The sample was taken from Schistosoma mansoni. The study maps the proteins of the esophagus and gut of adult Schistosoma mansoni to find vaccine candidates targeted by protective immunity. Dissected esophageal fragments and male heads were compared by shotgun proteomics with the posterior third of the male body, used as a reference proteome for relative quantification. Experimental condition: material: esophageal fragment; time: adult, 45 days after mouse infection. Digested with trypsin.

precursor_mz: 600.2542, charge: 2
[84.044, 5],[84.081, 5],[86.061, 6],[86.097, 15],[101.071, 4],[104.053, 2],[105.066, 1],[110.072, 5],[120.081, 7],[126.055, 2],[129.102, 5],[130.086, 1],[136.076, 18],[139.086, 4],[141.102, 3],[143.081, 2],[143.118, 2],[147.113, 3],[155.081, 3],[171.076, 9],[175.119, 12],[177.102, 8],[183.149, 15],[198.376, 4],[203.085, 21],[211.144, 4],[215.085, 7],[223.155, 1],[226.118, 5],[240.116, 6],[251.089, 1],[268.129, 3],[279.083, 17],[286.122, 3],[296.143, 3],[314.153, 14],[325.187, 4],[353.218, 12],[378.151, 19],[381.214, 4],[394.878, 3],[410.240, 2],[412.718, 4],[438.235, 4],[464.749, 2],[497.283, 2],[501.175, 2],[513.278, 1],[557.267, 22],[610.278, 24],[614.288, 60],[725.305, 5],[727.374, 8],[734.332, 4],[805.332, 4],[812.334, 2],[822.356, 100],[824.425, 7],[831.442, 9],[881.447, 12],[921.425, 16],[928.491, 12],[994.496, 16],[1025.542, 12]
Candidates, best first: {"M[Oxidation]MVPDC[Carbamidomethyl]QFR": "70%", "MM[Oxidation]VPDC[Carbamidomethyl]QFR": "30%"}
Localization is not certain.
Protein: Tubulin-specific chaperone A (A0A3Q0KCZ4) | Location: 62-70
Ions assigned under the best match: imm. Q-NH3 at 84.04, imm. Q at 101.07, imm. M at 104.05, imm. F at 120.08, y(1) at 175.12, b(2)-CH4SO at 215.09, a(2) at 251.09, b(2) at 279.08, b(3)-CH4SO at 314.15, b(3) at 378.15, int PDC[Carbamidomethyl]Q at 501.18, y(4) at 610.28, y(5) at 725.31, y(6)-NH3 at 805.33, y(6) at 822.36, y(7) at 921.43